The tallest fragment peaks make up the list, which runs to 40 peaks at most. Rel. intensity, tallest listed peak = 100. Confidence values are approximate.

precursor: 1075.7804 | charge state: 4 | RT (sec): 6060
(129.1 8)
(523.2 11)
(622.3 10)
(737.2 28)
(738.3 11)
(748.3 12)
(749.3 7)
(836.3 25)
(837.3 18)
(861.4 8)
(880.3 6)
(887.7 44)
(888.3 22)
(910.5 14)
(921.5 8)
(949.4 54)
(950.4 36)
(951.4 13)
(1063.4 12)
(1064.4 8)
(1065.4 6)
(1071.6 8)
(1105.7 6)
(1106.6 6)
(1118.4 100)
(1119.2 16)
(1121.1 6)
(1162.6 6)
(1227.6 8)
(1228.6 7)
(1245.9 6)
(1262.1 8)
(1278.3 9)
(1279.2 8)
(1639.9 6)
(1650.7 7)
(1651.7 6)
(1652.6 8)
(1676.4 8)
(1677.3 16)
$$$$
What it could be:
1. HSNALVDVLPPEADSSITM[Oxidation]LTADQKPDVLYSDIGGMDIQK: 0.85
2. none of these: 0.15
Precursor error: -0.0 ppm; Bond coverage: 11 of 39
Peak annotations: 129.1 -> y1-18; 523.2 -> b5; 622.3 -> b6; 737.2 -> b7; 738.3 -> b7+i; 748.3 -> y7; 749.3 -> y7+i; 836.3 -> b8; 861.4 -> y8; 921.5 -> a9; 949.4 -> b9; 950.4 -> b9+i; 1063.4 -> y10; 1064.4 -> y10+i; 1118.4 -> y31(3+); 1227.6 -> y22(2+); 1278.3 -> y23(2+); 1650.7 -> y15; 1651.7 -> y15+i; 1676.4 -> y31(2+)

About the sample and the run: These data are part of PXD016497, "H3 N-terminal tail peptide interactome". Species sampled: Xenopus laevis. Experimental condition: material: egg extract; extract: biotinylated H3.3 N-terminal tail peptide pull-down, streptavidin beads. Proteins were subjected to digestion with trypsin. Note that the data were acquired on Orbitrap Fusion with HCD fragmentation. The fragment scans are low resolution (about ±0.5 m/z).